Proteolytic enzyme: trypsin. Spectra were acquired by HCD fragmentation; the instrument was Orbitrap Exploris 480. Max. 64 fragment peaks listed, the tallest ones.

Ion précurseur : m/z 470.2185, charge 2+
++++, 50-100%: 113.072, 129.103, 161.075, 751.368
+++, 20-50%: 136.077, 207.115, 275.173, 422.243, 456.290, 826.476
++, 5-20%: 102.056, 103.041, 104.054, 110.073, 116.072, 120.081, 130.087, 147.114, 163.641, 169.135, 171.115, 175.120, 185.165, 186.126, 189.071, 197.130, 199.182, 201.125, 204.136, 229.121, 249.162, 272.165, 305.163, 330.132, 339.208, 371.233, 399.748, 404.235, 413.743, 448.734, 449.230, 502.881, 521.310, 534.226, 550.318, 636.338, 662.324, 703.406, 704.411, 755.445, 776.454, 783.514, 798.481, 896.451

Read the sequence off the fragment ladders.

The precursor is at m/z 470.2185, its charge is 2+, and its neutral mass is 938.422 Da.

We read the y series from the C-terminus, starting from water plus a proton (19.018):
y1 147.114: +128.096 = K
y2 204.136: +57.022 = G
y3 275.173: +71.037 = A
y4 422.243: +147.070 = F
y5 521.310: +99.067 = V
y6 636.338: +115.028 = D
y7 751.368: +115.030 = D
How far from the last y ion to MH+? 188.06 = possibly G + M, or S + T

Putting the steps together: [gap 188.06]DDVFAGK. This is not a full sequence.

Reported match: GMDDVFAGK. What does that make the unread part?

188.06: GM, 188.062 by calculation
Calculated mass 938.417 Da; observed 938.422 Da.

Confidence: confident
Fragment annotation: y1-H2O+ 129.103, y7+ 751.368, a2+ 161.075, y4+ 422.243, y3+ 275.173, y1+ 147.114, y6+ 636.338, y2+ 204.136, imm(F) 120.081, y5+ 521.310, b2+ 189.071, y1-NH3+ 130.087, y2-H2O+ 186.126, int. DDV 330.132, y4-H2O+ 404.235, imm(M) 104.054